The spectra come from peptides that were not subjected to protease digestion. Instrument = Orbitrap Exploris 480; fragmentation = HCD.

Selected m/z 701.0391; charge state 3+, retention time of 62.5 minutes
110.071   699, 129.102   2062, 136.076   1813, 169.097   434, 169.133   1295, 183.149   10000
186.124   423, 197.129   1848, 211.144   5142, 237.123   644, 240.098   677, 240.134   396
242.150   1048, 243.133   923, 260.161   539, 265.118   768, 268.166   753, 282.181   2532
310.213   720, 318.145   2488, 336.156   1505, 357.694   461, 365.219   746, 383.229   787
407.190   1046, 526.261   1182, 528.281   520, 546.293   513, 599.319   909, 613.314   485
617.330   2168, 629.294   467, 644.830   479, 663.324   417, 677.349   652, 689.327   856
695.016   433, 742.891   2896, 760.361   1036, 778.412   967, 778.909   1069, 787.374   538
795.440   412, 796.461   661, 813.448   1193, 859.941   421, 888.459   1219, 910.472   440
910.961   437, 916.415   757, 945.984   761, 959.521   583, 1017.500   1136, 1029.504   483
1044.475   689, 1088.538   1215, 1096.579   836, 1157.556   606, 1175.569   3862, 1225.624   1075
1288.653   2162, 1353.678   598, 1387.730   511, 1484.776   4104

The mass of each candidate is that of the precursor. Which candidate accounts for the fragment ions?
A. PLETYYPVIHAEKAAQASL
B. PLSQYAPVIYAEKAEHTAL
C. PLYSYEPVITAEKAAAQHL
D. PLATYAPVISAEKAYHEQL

(D)
Matching the b and y ions to the spectrum gives 2 for A, 2 for B, 2 for C and 23 for D.

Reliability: high, 99%
Peak identities: 110.071 (immonium H); 136.076 (immonium Y); 169.097 (int AP); 169.133 (int PV-CO); 183.149 (a2); 197.129 (int PV); 211.144 (b2); 237.123 (int TY-CO); 242.150 (y2-H2O); 243.133 (y2-NH3); 260.161 (y2); 265.118 (int TY); 268.166 (int APV); 282.181 (b3); 310.213 (int PVI); 318.145 (int ATY-H2O); 336.156 (int ATY); 365.219 (b4-H2O); 383.229 (b4); 407.190 (int ATYA); 526.261 (y4); 528.281 (b5-H2O); 546.293 (b5); 599.319 (b6-H2O); 617.330 (b6); 644.830 (y11^2); 689.327 (y5); 742.891 (y13^2); 760.361 (y6); 778.412 (y14^2); 778.909 (y14^2 M+1); 795.440 (b8-H2O); 813.448 (b8); 859.941 (y15^2); 888.459 (y7); 910.472 (y16^2); 945.984 (y17^2); 1017.500 (y8); 1088.538 (y9); 1157.556 (y10-H2O); 1175.569 (y10); 1288.653 (y11); 1387.730 (y12); 1484.776 (y13)